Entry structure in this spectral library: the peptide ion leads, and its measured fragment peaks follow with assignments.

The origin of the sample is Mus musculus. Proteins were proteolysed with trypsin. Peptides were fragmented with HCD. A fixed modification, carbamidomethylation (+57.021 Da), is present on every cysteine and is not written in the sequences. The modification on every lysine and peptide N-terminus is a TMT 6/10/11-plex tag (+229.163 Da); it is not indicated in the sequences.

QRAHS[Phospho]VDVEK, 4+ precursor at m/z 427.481
{102.056, 17} <imm(E)>, {105.261, 1}, {110.072, 11} <imm(H)>, {113.108, 2}, {124.076, 2},
{141.103, 6}, {177.073, 1}, {179.093, 3}, {187.108, 6}, {221.711, 2},
{230.171, 15} <tag ion>, {232.149, 9}, {239.065, 1}, {241.481, 3} <b4(3+)>, {243.672, 1},
{244.158, 4} <y2-H2O(2+)>, {257.669, 5} <b2(2+)>, {264.488, 11}, {279.190, 5}, {288.179, 59},
{293.187, 5} <b3(2+)>, {335.853, 9}, {339.206, 2}, {347.720, 13}, {353.541, 3},
{361.718, 18} <b4(2+)>, {368.511, 2} <b7(3+)>, {370.230, 2}, {376.277, 50} <y1>, {387.715, 7},
{396.228, 45} <b5-H3PO4(2+)>, {405.233, 3}, {423.252, 11}, {431.765, 26}, {440.771, 5},
{445.763, 16} <b6-H3PO4(2+)>, {454.277, 6}, {459.288, 1}, {467.284, 13}, {487.310, 23} <y2-H2O>,
{494.763, 16}, {503.277, 100} <b7-H3PO4(2+)>, {505.320, 37} <y2>, {512.282, 16}, {514.332, 2} <b2>,
{515.303, 2}, {538.813, 3}, {552.265, 2} <b7(2+)>, {552.809, 3} <b8-H3PO4(2+)>, {568.340, 2} <b3-NH3>,
{585.368, 3} <b3>, {604.389, 3} <y3>, {748.817, 2}, {847.419, 2}, {850.428, 2}
Conf.: 0.99

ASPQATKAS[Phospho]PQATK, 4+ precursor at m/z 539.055
{101.072, 8} <imm(Q)>, {102.056, 8}, {110.072, 9}, {112.088, 4}, {115.087, 19},
{139.087, 4}, {141.102, 5}, {167.082, 33}, {169.098, 11}, {173.150, 4},
{175.119, 23}, {188.160, 4}, {193.098, 4}, {195.077, 10}, {210.124, 16},
{220.147, 4}, {226.119, 18} <int(PQ)>, {229.153, 19}, {230.171, 92} <tag ion>, {243.150, 4},
{251.664, 11}, {255.146, 9}, {272.172, 10}, {273.213, 11} <a1>, {301.208, 19} <b1>,
{307.180, 11}, {313.245, 5}, {354.213, 4}, {360.245, 10} <a2>, {370.229, 8} <b2-H2O>,
{376.276, 44} <y1>, {388.240, 100} <b2>, {429.303, 14} <int(KA)>, {441.303, 8}, {445.604, 10},
{451.275, 14}, {459.315, 8} <y2-H2O>, {470.953, 14}, {477.324, 50} <y2>, {498.327, 4},
{502.320, 27}, {507.325, 13}, {521.221, 4}, {522.305, 4}, {530.352, 12} <y3-H2O>,
{548.362, 57} <y3>, {549.839, 4}, {557.856, 4}, {558.356, 8}, {563.341, 18} <b7-NH3(2+)>,
{571.851, 23} <b7(2+)>, {572.354, 31} <b7(2+) M+1>, {585.356, 4} <a4>, {613.351, 20} <b4>, {633.372, 3},
{641.882, 17} <b9-H3PO4(2+)>, {642.383, 24} <b9-H3PO4(2+) M+1>, {656.396, 4}, {659.395, 19} <y4-NH3>, {676.421, 9} <y4>,
{677.911, 4}, {686.925, 8}, {690.913, 4}, {722.442, 5}
Conf.: 0.98